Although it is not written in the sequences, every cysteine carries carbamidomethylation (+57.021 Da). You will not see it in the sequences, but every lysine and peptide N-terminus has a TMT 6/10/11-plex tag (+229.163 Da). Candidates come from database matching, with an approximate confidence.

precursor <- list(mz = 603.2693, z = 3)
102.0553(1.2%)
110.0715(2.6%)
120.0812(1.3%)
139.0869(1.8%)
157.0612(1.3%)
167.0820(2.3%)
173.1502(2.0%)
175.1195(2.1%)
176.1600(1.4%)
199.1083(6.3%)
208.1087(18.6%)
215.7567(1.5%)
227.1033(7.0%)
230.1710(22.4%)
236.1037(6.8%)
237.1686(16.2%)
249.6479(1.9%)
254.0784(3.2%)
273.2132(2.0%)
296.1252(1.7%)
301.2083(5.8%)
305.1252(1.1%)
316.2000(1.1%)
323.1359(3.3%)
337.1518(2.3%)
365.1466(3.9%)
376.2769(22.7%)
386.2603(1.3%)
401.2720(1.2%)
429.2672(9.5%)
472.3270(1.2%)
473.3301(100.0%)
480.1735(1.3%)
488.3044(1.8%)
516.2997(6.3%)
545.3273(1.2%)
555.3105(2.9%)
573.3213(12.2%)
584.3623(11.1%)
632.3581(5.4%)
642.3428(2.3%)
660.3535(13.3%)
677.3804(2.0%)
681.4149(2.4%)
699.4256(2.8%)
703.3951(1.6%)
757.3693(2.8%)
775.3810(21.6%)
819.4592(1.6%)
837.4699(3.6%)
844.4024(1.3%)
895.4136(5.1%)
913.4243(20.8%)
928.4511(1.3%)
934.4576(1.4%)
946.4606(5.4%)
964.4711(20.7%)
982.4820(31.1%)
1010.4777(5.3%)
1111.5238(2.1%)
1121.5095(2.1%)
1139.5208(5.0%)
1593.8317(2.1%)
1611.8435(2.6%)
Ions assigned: 376.2769: y1+, 473.3301: y2+, 237.1686: y2++, 699.4256: y4+, 301.2083: b1+, 429.2672: b2+, 516.2997: b3+, 573.3213: b4+, 660.3535: b5+, 775.3810: b6+, 584.3623: y3-H2O+, 681.4149: y4-H2O+, 555.3105: b4-H2O+, 642.3428: b5-H2O+, 757.3693: b6-H2O+, 844.4024: b7-H3PO4+, 273.2132: a1+, 401.2720: a2+, 488.3044: a3+, 545.3273: a4+, 632.3581: a5+, 199.1083: int(PE-CO), 227.1033: int(PE), 102.0553: immonium E, 230.1710: intact tag
Best hit: AQSGSDS[+79.9663]S[+79.9663]PEPK
Posterior probability: 0.99
PTMs: phosphorylation on S7 and phosphorylation on S8; Precursor mass error: +0.9 ppm; Matched intensity: 61%; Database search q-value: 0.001; Source protein: Serine/arginine repetitive matrix protein 2 (SRRM2, Q9UQ35); Organism: Homo sapiens; Residues whose order the peaks leave open: P9-E10

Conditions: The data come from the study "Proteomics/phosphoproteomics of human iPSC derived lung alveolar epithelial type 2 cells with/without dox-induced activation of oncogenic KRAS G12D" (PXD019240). This sample is of Homo sapiens origin. Conditions of this sample: strain: iPSC line with NKX2-1 GFP and SFTPC tdTomato reporters; material: iPSC-derived alveolar epithelial type 2 cells; genotype: doxycycline-inducible KRAS G12D in AAVS1; extract: phosphopeptide enrichment; tmt mix: doxycycline vs vehicle. Enzyme: trypsin. What were the spectra measured on? Q Exactive HF-X. These are deconvoluted peaks, so an ion of higher charge, the precursor included, can appear at its 1+ m/z.